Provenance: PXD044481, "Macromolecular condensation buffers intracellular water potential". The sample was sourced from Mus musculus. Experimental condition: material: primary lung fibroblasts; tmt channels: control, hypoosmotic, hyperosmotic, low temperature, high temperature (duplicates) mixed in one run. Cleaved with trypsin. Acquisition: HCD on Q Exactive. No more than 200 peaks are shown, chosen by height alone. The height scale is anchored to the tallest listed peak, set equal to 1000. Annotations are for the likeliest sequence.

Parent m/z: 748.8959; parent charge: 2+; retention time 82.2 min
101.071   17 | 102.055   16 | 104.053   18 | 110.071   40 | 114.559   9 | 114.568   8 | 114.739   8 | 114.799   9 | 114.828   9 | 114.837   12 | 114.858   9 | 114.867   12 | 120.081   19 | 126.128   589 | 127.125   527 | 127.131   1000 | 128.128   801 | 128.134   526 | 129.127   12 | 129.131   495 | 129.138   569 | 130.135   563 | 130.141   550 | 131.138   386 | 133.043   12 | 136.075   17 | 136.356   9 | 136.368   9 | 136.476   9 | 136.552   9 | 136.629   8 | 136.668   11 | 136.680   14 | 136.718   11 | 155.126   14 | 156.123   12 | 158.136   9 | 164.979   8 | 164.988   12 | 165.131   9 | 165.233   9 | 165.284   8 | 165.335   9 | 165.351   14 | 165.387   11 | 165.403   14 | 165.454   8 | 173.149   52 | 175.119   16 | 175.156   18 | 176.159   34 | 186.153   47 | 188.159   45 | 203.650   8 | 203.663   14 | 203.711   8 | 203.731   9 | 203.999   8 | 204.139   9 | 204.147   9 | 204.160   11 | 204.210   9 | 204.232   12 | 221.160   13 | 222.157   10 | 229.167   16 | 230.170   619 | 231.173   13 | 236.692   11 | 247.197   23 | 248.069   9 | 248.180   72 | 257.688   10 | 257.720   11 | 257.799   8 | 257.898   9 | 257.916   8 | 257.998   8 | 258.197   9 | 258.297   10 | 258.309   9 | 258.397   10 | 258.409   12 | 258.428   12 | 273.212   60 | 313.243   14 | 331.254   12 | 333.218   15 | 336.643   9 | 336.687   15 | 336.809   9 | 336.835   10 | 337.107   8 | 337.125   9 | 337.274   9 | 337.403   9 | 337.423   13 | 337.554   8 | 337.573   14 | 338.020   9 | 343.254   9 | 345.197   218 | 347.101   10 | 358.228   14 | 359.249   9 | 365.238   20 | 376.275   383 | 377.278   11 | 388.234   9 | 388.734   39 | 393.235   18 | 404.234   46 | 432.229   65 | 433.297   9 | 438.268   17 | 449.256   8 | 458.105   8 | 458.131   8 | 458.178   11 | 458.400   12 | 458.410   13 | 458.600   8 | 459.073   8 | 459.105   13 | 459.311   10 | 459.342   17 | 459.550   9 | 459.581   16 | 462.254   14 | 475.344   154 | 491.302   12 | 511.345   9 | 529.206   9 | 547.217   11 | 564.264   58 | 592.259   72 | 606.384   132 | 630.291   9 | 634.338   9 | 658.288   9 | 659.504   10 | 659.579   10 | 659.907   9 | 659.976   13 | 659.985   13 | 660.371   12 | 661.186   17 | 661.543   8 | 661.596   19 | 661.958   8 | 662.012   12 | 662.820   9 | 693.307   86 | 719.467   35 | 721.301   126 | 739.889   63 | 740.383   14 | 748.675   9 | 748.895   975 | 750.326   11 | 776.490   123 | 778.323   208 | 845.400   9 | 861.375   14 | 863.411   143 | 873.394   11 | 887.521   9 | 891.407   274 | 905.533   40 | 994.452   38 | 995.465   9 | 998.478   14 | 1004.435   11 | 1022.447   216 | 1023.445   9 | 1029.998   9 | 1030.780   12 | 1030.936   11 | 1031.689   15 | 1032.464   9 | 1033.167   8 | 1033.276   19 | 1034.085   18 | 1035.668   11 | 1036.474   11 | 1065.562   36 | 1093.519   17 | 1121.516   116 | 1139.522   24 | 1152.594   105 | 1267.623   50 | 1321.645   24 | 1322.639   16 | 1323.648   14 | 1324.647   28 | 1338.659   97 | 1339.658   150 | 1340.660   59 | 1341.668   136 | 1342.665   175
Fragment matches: 102.06 -> imm(E) | 104.05 -> imm(M) | 126.13 -> tag reporter | 127.13 -> tag reporter | 127.13 -> tag reporter | 128.13 -> tag reporter | 128.13 -> tag reporter | 129.13 -> tag reporter | 129.13 -> tag reporter | 129.14 -> tag reporter | 130.14 -> tag reporter | 130.14 -> tag reporter | 131.14 -> tag reporter | 133.04 -> imm(C(cam)) | 230.17 -> intact tag | 231.17 -> intact tag M+1 | 248.07 -> int SC[Carbamidomethyl] | 345.20 -> b1 | 347.10 -> int C[Carbamidomethyl]EG | 359.25 -> y1-NH3 | 376.28 -> y1 | 377.28 -> y1 M+1 | 404.23 -> a2 | 432.23 -> b2 | 475.34 -> y2 | 564.26 -> a3 | 592.26 -> b3 | 606.38 -> y3 | 693.31 -> a4 | 719.47 -> y4 | 721.30 -> b4 | 739.89 -> p-H2O(2+) | 748.90 -> p(2+) | 750.33 -> a5 | 776.49 -> y5 | 778.32 -> b5 | 863.41 -> a6 | 873.39 -> b6-H2O | 887.52 -> y6-H2O | 891.41 -> b6 | 905.53 -> y6 | 994.45 -> a7 | 1004.44 -> b7-H2O | 1022.45 -> b7 | 1023.45 -> b7 M+1 | 1065.56 -> y7 | 1093.52 -> a8 | 1121.52 -> b8 | 1152.59 -> y8
Best match: [TMT6plex]-DSC[Carbamidomethyl]EGLMVK[TMT6plex] - near certain
Monoisotopic mass: 1495.7780 Da
Mass error: -0.5 ppm
Explained intensity: 80%
From protein: DNA ligase 1 (Lig1, P37913)
Location: 715-723
Taxon: Mus musculus
Measured neutral mass: 1495.777 Da
Order taken from the database: none